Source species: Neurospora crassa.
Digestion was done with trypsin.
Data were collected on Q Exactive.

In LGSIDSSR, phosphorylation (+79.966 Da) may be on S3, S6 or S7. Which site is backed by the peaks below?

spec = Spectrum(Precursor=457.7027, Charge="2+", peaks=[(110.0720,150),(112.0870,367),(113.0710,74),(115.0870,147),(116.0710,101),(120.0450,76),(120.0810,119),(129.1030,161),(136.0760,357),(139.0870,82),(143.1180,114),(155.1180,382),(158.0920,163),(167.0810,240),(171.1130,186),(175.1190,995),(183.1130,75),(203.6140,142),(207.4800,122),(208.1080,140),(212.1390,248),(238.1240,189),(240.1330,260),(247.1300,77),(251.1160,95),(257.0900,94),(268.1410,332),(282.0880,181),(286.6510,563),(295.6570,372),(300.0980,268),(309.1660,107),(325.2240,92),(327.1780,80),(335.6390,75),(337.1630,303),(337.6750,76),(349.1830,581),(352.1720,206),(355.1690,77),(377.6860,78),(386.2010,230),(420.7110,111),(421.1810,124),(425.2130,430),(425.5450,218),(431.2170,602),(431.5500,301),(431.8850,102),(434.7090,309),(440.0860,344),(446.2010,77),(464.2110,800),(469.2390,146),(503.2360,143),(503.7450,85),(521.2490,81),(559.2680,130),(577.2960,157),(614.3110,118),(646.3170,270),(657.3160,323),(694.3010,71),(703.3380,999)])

site: S3 | peptide: LGS(+79.97)IDSSR. The ions y3 at 349.1830, y4 at 464.2110 and y5 at 577.2960 fit S3 and not S6. S3, not S7, is consistent with y3 at 349.1830, y4 at 464.2110 and y5 at 577.2960.

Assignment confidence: very high
What each peak is:
| m/z | ion |
|---|---|
| 703.3380 | y7-98 |
| 175.1190 | y1 |
| 464.2110 | y4 |
| 349.1830 | y3 |
| 112.0870 | imm. R-17 |
| 646.3170 | y6-98 |
| 240.1330 | b3-98 |
| 352.1720 | y7-98^2+ |
| 171.1130 | b2 |
| 158.0920 | y1-17 |
| 577.2960 | y5 |
| 143.1180 | a2 |
| 446.2010 | y4-18 |